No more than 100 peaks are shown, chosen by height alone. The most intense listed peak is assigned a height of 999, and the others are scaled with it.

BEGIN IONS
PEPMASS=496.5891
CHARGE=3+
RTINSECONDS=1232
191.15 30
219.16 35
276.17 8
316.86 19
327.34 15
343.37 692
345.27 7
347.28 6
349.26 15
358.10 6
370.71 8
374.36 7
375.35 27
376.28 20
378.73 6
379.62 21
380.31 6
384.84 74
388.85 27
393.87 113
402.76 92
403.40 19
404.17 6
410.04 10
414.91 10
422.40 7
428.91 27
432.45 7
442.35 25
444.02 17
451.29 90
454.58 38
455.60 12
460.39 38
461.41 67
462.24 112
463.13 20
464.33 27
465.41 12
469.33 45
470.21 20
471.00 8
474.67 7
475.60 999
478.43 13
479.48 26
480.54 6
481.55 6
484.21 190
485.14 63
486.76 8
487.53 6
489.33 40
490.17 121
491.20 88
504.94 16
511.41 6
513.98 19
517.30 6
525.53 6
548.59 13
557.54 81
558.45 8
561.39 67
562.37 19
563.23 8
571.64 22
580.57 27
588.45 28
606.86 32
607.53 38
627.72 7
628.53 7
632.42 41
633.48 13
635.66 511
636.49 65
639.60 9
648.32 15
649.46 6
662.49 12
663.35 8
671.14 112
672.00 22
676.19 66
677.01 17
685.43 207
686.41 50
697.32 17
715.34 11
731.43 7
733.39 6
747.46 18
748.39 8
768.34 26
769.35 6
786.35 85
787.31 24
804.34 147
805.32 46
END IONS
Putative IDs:
1) M[+15.9949]AGVRPEVAGEIDK, very high, 99%
Explained intensity: 22%
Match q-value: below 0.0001
From protein: DUF8180 domain-containing protein (B2M23_08430, A0AAC9QTW2)
Location: 37-50
Species: Eubacterium limosum
Neutral mass: 1486.745 Da
Peak identities: y5 561.39 | y6 632.42 | y9^2+ 479.48 | y11^2+ 606.86 | y12^2+ 635.66 | b2 219.16 | b8^2+ 428.91 | b9^2+ 464.33 | a2 191.15 | b10-17^2+ or b10-18^2+ 484.21 | y10^2+ or b11^2+ 557.54 | y13^2+ or b13^2+ 671.14 | y5 M+1 562.37 | y6 M+1 633.48

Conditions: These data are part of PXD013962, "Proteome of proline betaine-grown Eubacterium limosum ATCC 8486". Sample: Eubacterium limosum. Recorded for this sample: strain: ATCC 8486; material: cells; medium: defined medium with 50 mM proline betaine; treatment: growth substrate proline betaine. The digestion used trypsin. Note that the instrument was Orbitrap Fusion. Fragment m/z values are accurate only to about 0.5.